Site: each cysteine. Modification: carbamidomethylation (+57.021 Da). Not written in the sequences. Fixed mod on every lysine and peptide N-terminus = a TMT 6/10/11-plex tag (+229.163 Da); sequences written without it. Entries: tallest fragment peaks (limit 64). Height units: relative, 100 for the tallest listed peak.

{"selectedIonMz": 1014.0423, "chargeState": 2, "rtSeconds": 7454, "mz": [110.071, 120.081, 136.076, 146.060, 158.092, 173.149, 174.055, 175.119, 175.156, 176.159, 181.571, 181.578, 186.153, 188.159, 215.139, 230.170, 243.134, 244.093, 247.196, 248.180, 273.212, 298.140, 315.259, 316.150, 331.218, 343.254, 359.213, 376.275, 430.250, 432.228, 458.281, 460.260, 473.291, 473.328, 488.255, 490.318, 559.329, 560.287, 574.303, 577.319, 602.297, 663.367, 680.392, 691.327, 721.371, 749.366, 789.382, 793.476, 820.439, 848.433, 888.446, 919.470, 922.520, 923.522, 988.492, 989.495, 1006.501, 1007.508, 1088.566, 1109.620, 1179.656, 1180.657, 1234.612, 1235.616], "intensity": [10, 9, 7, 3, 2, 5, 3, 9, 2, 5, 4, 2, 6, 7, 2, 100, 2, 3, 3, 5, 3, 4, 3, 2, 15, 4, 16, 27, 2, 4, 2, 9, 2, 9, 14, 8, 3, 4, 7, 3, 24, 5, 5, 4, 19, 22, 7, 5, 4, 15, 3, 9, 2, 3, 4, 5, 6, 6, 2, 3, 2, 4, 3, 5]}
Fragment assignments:
mz,ion
376.275,y1
490.318,y2
680.392,y3
793.476,y4
922.520,y5
1179.656,y8
359.213,b1
488.255,b2
602.297,b3
749.366,b4
848.433,b5
919.470,b6
1006.501,b7
1234.612,b9
473.291,y2-NH3
663.367,y3-NH3
988.492,b7-H2O
331.218,a1
460.260,a2
574.303,a3
721.371,a4
820.439,a5
215.139,EL-CO internal
243.134,EL internal
244.093,EN internal
298.140,SVE-H2O internal
316.150,SVE internal
120.081,immonium F
230.170,tag ion
1007.508,b7 isotope
ID: EENFVASVELW[Trp->Kynurenin]NK - 90%
Mods: oxidation to kynurenine on W11
Formula: C86[13C]8H145N19[15N]2O28
Monoisotopic mass: 2026.0777 Da
Mass error: -3.8 ppm
Share of listed intensity explained: 70%
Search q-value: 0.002
From protein: MAP kinase-activating death domain protein (Madd, Q80U28)
Protein positions: 1112-1124
Taxon: Mus musculus
Observed mass: 2026.070 Da
Order not shown by the fragments: none

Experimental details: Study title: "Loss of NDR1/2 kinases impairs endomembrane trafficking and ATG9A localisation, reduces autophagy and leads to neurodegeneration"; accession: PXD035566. Species of origin: Mus musculus. The sample: strain: C57BL/6J background; material: hippocampus; time: postnatal day 20; extract: total proteome (phospho-enrichment flow-through), high-pH reversed-phase fraction; tmt mix: 5 control and 5 Ndr1/2 double knockout hippocampi; fraction: high-pH fraction 4. The peptides come from proteins digested with trypsin. Which instrument and fragmentation? Orbitrap Eclipse and HCD.